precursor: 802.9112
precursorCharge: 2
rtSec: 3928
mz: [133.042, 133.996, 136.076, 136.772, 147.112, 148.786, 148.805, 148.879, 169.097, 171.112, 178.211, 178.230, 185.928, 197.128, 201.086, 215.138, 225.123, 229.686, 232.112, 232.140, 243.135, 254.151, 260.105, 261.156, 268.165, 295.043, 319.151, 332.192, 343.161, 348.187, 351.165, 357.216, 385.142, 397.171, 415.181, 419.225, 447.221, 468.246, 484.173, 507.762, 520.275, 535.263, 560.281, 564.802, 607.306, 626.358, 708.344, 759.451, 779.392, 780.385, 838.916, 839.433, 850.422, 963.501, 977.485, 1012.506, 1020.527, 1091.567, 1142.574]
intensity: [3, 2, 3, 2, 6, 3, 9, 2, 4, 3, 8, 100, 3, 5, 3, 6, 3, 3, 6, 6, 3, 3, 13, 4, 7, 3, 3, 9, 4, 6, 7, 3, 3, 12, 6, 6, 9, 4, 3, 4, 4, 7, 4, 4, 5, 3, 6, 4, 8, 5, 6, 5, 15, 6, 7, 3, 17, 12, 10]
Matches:
1) ELGDVAGLAATSTASGGK (99%)
PTMs: none; Molecular formula: C66H113N19O27; Monoisotopic mass: 1603.8053 Da; Cleavages seen: 14 of 17; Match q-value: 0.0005; Neutral mass: 1603.808 Da
Explained peaks: y1 (147.11), y3 (261.16), y4 (348.19), y5 (419.23), y6 (520.28), y7 (607.31), y8 (708.34), y9 (779.39), y10 (850.42), y11 (963.50), y12 (1020.53), y13 (1091.57), b2 (243.14), b4 (415.18), b2-H2O (225.12), b4-H2O (397.17), a2 (215.14), internal-GDVA (343.16), internal-LAAT (357.22)

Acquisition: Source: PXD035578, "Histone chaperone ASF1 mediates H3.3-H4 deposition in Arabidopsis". The sample derives from Arabidopsis thaliana. The sample: strain: Col-0; method: IP-MS, 140 min gradient, Orbitrap. Digest: trypsin. Fragmented by HCD.